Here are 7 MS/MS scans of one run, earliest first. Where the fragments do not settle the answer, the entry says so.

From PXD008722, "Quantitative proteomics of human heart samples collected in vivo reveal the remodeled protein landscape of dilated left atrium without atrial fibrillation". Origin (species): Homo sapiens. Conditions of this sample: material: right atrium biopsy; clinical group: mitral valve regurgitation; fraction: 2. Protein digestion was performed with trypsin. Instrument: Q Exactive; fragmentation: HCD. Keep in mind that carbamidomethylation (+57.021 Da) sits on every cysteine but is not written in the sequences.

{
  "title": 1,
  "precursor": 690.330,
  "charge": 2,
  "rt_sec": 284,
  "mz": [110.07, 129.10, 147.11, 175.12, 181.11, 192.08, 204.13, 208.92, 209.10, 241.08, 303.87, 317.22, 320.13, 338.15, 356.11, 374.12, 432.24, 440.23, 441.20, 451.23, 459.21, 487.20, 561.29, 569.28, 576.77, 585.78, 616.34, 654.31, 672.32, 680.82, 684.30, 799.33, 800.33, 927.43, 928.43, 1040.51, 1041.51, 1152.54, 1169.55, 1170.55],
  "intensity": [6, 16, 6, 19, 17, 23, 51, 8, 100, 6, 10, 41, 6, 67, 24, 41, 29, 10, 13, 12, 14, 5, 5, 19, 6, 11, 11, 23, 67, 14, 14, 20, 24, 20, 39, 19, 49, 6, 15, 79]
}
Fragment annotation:
* 175.12 = y1
* 440.23 = y3
* 569.28 = y4
* 684.30 = y5
* 799.33 = y6
* 927.43 = y7
* 1040.51 = y8
* 1169.55 = y9
* 209.10 = b2
* 338.15 = b3
* 451.23 = b4
* 320.13 = b3-H2O
* 181.11 = a2
* 110.07 = Imm-H
* 928.43 = y7 isotope
* 1041.51 = y8 isotope
* 1170.55 = y9 isotope
Putative peptide: AHELKDDEHQR isolated at M+2
Confidence: very high
Residues whose order the peaks leave open: A1-H2, H9-Q10

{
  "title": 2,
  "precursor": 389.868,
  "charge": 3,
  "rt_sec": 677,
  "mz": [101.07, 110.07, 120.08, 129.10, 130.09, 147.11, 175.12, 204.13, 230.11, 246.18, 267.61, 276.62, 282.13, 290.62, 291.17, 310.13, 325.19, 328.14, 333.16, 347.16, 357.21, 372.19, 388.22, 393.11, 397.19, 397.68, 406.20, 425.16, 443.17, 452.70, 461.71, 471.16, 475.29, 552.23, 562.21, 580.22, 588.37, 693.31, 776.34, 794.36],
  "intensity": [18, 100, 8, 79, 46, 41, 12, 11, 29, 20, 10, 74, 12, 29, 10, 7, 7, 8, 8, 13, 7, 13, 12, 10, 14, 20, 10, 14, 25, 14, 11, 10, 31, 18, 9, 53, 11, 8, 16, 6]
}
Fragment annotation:
* 147.11 = y1
* 246.18 = y2
* 475.29 = y4
* 588.37 = y5
* 328.14 = b2
* 443.17 = b3
* 580.22 = b4
* 290.62 = b4++
* 693.31 = b5
* 347.16 = b5++
* 794.36 = b6
* 397.68 = b6++
* 461.71 = b7++
* 129.10 = y1-H2O
* 130.09 = y1-NH3
* 357.21 = y3-NH3
* 310.13 = b2-H2O
* 425.16 = b3-H2O
* 562.21 = b4-H2O
* 776.34 = b6-H2O
* 452.70 = b7-H2O++
* 552.23 = a4
* 230.11 = int TQ
* 101.07 = Imm-Q
* 110.07 = Imm-H
Putative peptide: HW[Trp->Kynurenin]DHLTQVK
Confidence: high
Residues whose order the peaks leave open: H1-W2

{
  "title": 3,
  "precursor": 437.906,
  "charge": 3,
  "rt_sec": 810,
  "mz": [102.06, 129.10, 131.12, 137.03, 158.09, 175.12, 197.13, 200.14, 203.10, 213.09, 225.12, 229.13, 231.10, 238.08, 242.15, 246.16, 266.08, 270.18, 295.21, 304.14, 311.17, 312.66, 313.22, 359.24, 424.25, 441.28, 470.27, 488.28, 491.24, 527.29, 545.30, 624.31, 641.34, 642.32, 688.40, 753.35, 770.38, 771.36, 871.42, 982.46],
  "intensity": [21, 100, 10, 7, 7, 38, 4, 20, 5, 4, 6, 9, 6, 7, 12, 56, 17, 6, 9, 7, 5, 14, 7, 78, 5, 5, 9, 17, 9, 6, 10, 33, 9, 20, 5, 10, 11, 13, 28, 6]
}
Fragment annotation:
* 175.12 = y1
* 246.16 = y2
* 359.24 = y3
* 488.28 = y4
* 545.30 = y5
* 770.38 = y7
* 871.42 = y8
* 200.14 = b2
* 313.22 = b3
* 441.28 = b4
* 158.09 = y1-NH3
* 229.13 = y2-NH3
* 470.27 = y4-H2O
* 527.29 = y5-H2O
* 641.34 = y6-H2O
* 642.32 = y6-NH3
* 753.35 = y7-NH3
* 982.46 = y9-NH3
* 491.24 = y9-H2O++
* 295.21 = b3-H2O
* 424.25 = b4-NH3
* 213.09 = int TE[Dehydrated]
* 242.15 = int LQ
* 102.06 = Imm-E
Putative peptide: AKLQTE[Dehydrated]NGELAR
Confidence: low
Other possibilities: AKLQTENGE[Dehydrated]LAR - very low; AKLQT[Dehydrated]ENGELAR - very low
Too few site-determining ions to place the modification firmly.

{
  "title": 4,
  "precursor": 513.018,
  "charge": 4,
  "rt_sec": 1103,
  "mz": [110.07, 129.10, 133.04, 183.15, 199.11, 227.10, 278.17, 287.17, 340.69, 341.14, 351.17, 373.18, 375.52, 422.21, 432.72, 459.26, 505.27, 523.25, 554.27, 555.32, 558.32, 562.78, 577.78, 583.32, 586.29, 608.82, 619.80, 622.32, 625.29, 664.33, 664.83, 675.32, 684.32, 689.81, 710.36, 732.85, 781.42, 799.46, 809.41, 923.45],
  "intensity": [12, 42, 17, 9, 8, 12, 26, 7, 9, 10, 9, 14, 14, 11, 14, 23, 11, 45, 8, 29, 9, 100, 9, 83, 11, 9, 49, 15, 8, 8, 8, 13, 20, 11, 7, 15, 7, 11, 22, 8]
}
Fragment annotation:
* 351.17 = y3
* 422.21 = y4
* 523.25 = y5
* 622.32 = y6
* 664.33 = b13++
* 287.17 = y3-CH4SO
* 459.26 = y5-CH4SO
* 558.32 = y6-CH4SO
* 562.78 = b11-H2O++
* 129.10 = a2
* 133.04 = Imm-C(cam)
* 664.83 = b13++ isotope
Putative peptide: GVCGACKKPIAGQVVTAM[Oxidation]GK isolated at M+1
Confidence: high
Residues whose order the peaks leave open: G1-Q13, M18-K20

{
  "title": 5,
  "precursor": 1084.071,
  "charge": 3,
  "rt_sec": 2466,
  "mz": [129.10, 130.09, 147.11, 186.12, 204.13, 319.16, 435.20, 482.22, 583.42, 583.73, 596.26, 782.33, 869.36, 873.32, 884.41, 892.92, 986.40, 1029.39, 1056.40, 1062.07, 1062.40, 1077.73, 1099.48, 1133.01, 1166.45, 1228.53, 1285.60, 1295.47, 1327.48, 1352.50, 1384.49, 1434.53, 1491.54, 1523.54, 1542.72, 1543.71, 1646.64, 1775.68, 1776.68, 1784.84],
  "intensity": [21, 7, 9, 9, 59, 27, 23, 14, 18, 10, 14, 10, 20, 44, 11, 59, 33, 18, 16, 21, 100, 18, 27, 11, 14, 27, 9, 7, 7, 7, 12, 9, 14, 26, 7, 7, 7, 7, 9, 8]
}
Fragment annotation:
* 147.11 = y1
* 204.13 = y2
* 319.16 = y3
* 482.22 = y4
* 596.26 = y5
* 782.33 = y7
* 869.36 = y8
* 1029.39 = y9
* 1166.45 = y10
* 583.73 = y10++
* 435.20 = b3
* 873.32 = b6
* 986.40 = b7
* 1099.48 = b8
* 1228.53 = b9
* 1646.64 = b12
* 1775.68 = b13
* 129.10 = y1-H2O
* 130.09 = y1-NH3
* 186.12 = y2-H2O
* 1295.47 = y11-H2O
* 1062.07 = precursor-CH4SO+++
* 1077.73 = precursor-NH3+++
* 1062.40 = precursor-CH4SO+++ isotope
* 1776.68 = b13 isotope
Putative peptide: RYDYCDILECEEECM[Oxidation]HCSGENYDGK isolated at M+2
Confidence: very high
Residues whose order the peaks leave open: R1-D3, Y4-D6, C10-E12, C14-M15, G19-E20

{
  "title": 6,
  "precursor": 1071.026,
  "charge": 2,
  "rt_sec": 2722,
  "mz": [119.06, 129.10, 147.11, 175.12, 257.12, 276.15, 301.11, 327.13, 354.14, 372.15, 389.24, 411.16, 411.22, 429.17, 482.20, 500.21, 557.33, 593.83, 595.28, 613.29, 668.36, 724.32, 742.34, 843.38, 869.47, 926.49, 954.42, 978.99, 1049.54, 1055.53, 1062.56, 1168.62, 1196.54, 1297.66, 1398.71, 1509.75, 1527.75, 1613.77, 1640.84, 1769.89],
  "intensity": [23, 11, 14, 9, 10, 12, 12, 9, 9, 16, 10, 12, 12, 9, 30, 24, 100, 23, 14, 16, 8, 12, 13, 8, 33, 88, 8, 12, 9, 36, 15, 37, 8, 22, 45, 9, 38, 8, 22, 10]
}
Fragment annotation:
* 147.11 = y1
* 276.15 = y2
* 389.24 = y3
* 557.33 = y5
* 869.47 = y8
* 926.49 = y9
* 1055.53 = y10
* 1168.62 = y11
* 1297.66 = y12
* 1398.71 = y13
* 1527.75 = y14
* 1640.84 = y15
* 301.11 = b4
* 372.15 = b5
* 429.17 = b6
* 500.21 = b7
* 613.29 = b8
* 742.34 = b9
* 843.38 = b10
* 129.10 = y1-H2O
* 668.36 = y6-NH3
* 1509.75 = y14-H2O
* 354.14 = b5-H2O
* 411.16 = b6-H2O
* 482.20 = b7-H2O
* 595.28 = b8-H2O
* 724.32 = b9-H2O
* 954.42 = b11-H2O
* 1196.54 = b13-H2O
* 257.12 = int GAGA
* 411.22 = int PALE
Putative peptide: AGDGAGALETELEGPSQPALEK isolated at M+1
Confidence: very high
Residues whose order the peaks leave open: A1-G4, P15-Q17, P18-A19

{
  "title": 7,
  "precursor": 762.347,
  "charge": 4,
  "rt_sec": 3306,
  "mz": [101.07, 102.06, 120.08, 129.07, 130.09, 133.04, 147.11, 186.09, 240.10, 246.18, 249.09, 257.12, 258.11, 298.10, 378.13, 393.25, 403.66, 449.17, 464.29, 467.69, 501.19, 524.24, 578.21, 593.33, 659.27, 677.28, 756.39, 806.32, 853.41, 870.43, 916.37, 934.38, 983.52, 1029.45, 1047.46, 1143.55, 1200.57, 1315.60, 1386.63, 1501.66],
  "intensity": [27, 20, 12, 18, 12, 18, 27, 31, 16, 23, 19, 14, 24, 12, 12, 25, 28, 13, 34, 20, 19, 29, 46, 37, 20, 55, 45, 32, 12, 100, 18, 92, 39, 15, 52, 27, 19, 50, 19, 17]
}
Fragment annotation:
* 147.11 = y1
* 246.18 = y2
* 393.25 = y3
* 464.29 = y4
* 593.33 = y5
* 756.39 = y6
* 870.43 = y7
* 983.52 = y8
* 1143.55 = y9
* 1200.57 = y10
* 1315.60 = y11
* 1386.63 = y12
* 1501.66 = y13
* 249.09 = b2
* 378.13 = b3
* 449.17 = b4
* 578.21 = b5
* 677.28 = b6
* 806.32 = b7
* 934.38 = b8
* 1047.46 = b9
* 130.09 = y1-NH3
* 853.41 = y7-NH3
* 659.27 = b6-H2O
* 916.37 = b8-H2O
* 1029.45 = b9-H2O
* 129.07 = int AG
* 186.09 = int GQ
* 240.10 = int EQ-H2O
* 257.12 = int AGQ
* 258.11 = int EQ
* 101.07 = Imm-Q
* 102.06 = Imm-E
* 120.08 = Imm-F
* 133.04 = Imm-C(cam)
Putative peptide: M[Oxidation]TEAEVEQLLAGQEDAN[Deamidated]GCINYEAFVK
Confidence: very high
Residues whose order the peaks leave open: M1-T2, L10-E14